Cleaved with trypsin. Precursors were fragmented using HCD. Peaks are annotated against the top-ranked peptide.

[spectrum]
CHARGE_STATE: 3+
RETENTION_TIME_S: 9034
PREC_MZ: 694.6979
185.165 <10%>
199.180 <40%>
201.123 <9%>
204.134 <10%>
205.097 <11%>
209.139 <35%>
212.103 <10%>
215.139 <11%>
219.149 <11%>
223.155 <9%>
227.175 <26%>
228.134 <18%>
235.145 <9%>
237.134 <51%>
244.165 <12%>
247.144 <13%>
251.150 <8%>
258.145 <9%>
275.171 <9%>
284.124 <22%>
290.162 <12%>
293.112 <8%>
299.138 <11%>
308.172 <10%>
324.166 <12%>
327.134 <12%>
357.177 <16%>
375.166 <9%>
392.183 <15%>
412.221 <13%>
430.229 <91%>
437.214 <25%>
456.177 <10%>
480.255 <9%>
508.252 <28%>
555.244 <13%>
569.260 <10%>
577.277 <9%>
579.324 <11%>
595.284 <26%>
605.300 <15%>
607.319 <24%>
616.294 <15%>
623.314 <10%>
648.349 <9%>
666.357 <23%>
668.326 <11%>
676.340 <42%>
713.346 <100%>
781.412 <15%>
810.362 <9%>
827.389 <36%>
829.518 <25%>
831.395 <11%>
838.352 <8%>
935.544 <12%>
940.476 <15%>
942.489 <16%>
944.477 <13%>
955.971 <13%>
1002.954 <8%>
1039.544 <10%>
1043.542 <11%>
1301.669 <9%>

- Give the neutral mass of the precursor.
  Mass (neutral) 2081.072 Da, computed as (m/z − 1.00728) × 3.

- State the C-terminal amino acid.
  Lysine [K].

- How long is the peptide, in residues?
  It contains 18 residues.

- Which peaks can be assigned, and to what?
  y4 (430.229), y6 +GE (616.294), y7 +P (713.346), y7^2+ (357.177), y8 +N (827.389), y9 +I (940.476), y10 +V (1039.544), y12 +YV (1301.669), b2 +II (227.175), b6 (781.412), b7 +Y (944.477), b8 +V (1043.542), y2-H2O (258.145), y4-H2O (412.221), y8-NH3 (810.362), a2 (199.180), internal-PGE (284.124), internal-YEV (392.183), internal-YYE (456.177), internal-YYEV (555.244), internal-IYYE (569.260)

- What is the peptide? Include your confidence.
  - IIYYEVYVVINPGEPGEK, very strong

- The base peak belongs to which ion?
  The peak at m/z 713.346 comes from y7, that is, the last 7 residues (PGEPGEK), charge 1+.